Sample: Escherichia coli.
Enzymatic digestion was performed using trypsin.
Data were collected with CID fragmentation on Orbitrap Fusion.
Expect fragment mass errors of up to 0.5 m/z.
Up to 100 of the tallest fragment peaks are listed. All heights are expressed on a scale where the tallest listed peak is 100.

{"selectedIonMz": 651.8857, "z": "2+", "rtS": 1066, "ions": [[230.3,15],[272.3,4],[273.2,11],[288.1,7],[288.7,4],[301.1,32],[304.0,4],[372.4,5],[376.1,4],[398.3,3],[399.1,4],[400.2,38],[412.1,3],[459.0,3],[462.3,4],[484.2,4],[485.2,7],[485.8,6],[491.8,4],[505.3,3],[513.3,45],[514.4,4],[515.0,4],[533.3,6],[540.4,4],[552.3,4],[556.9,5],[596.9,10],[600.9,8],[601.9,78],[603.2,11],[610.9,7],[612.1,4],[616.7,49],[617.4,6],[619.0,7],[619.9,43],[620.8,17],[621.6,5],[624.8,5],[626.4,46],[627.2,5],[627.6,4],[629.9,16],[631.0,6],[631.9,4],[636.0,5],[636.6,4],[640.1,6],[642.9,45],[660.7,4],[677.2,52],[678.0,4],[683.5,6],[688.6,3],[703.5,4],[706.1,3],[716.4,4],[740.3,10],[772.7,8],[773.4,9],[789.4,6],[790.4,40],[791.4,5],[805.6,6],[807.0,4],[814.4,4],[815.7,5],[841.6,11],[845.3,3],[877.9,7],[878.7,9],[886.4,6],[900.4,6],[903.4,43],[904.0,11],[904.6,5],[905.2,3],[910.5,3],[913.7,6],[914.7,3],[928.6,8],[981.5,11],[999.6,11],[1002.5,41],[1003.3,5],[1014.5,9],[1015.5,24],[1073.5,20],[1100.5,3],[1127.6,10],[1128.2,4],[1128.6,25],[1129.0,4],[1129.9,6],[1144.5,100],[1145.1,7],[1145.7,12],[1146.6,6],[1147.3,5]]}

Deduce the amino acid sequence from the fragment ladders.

The precursor appears at m/z 651.8857 with charge 2+; its neutral mass is 1301.757 Da.

Reading the y ions from the C-terminus, with water plus a proton (19.018) as the start:
y ion 462.3: +443.3 = unidentified residues
y ion 677.2: +214.9 = possibly N + T, or Q + S (order not shown)
y ion 790.4: +113.2 = L/I
y ion 903.4: +113.0 = L/I
y ion 1002.5: +99.1 = V
Last y ion to whole peptide (MH+): 300.3 = A with the terminal +229.16

The b-ion series, read from the N-terminus, with a start of 1.007 (one proton):
b1 301.1: +300.1 = A with the terminal +229.16
b2 400.2: +99.1 = V
b3 513.3: +113.1 = L/I
b4 626.4: +113.1 = L/I
b5 683.5: +57.1 = G
b6 740.3: +56.8 = G
b7 841.6: +101.3 = T
b8 928.6: +87.0 = S
b9 999.6: +71.0 = A
b10 1128.6: +129.0 = E
From the last b ion to the whole peptide (MH+, less water): 156.2 = R

The matching peptide is (+229.16)-AVLLGGTSAER; 1301.751 Da is its calculated mass. These steps cannot tell L from I.

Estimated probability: 99%
Marked peaks: [(273.2, "a1 or y5-H2O^2"), (301.1, "b1"), (400.2, "b2"), (462.3, "y4"), (485.2, "a3"), (513.3, "b3"), (514.4, "b3 M+1"), (603.2, "y6-NH3"), (626.4, "b4"), (627.2, "b4 M+1"), (642.9, "precursor-H2O^2"), (677.2, "y7"), (683.5, "b5"), (740.3, "b6"), (773.4, "y8-NH3"), (790.4, "y8"), (791.4, "y8 M+1"), (841.6, "b7"), (886.4, "y9-NH3"), (903.4, "y9"), (910.5, "b8-H2O"), (928.6, "b8"), (981.5, "b9-H2O"), (999.6, "b9"), (1002.5, "y10"), (1003.3, "y10 M+1"), (1100.5, "a10"), (1128.6, "b10")]